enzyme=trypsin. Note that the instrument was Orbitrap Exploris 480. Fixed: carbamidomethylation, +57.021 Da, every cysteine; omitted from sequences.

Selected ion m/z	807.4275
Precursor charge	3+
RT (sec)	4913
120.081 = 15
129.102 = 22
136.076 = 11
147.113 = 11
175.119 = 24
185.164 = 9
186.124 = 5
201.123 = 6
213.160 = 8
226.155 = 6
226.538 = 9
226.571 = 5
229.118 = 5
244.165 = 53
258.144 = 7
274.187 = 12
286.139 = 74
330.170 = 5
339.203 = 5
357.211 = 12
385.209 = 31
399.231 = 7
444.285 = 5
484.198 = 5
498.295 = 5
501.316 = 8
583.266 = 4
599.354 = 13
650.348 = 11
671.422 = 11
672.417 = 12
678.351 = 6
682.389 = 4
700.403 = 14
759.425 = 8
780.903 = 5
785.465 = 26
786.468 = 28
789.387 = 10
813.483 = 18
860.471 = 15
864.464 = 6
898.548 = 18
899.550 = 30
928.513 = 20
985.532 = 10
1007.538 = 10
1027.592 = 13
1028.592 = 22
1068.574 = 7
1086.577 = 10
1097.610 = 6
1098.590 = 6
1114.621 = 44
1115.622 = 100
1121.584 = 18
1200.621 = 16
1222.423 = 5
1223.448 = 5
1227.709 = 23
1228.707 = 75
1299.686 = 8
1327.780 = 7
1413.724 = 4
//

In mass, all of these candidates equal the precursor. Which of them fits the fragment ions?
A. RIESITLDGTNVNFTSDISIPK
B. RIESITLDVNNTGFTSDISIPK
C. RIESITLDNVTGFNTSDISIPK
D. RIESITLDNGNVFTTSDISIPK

A, i.e. RIESITLDGTNVNFTSDISIPK. Matched b and y ions: 19 for A, 14 for B, 14 for C and 11 for D.

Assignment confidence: 99%
Ions assigned:
147.113,y1
244.165,y2
444.285,y4
759.425,y7
860.471,y8
1007.538,y9
1121.584,y10
399.231,b3
599.354,b5
700.403,b6
813.483,b7
928.513,b8
985.532,b9
1086.577,b10
1200.621,b11
1299.686,b12
650.348,b12^2
1413.724,b13
780.903,b14^2
129.102,y1-H2O
226.155,y2-H2O
682.389,b6-H2O
1068.574,b10-H2O
286.139,int LDG
120.081,imm(F)